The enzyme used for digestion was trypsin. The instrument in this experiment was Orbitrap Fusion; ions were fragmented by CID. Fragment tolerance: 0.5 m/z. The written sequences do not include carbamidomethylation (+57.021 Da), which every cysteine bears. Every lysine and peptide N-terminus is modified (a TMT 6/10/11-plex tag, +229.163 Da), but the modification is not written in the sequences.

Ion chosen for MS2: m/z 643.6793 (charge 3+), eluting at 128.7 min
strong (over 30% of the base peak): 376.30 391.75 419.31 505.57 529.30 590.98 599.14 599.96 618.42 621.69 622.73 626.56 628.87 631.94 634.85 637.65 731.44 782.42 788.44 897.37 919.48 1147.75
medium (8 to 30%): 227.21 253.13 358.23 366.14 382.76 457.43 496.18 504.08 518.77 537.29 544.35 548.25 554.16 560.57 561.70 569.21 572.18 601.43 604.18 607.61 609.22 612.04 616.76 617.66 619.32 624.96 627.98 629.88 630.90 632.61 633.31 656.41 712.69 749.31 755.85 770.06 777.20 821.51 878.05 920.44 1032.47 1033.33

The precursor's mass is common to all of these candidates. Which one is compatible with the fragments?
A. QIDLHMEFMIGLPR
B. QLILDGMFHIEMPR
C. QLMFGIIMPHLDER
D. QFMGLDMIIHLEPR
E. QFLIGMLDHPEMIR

Answer: E
Matched b and y ions: 3 for A, 6 for B, 10 for C, 6 for D and 19 for E.

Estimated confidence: high, 99%
Fragment assignments: 358.23 -> b1 | 391.75 -> y6++ | 419.31 -> y3 | 505.57 -> y8++ or b2 | 548.25 -> y4 | 599.96 -> y10++ | 601.43 -> b3-NH3 | 618.42 -> b3 | 619.32 -> b3 M+1 | 637.65 -> p-H2O+++ | 656.41 -> y11++ | 731.44 -> b4 | 755.85 -> b11++ | 782.42 -> y6 | 788.44 -> b5 | 821.51 -> b12++ | 878.05 -> b13++ | 897.37 -> y7 | 919.48 -> b6 | 920.44 -> b6 M+1 | 1032.47 -> b7 | 1147.75 -> b8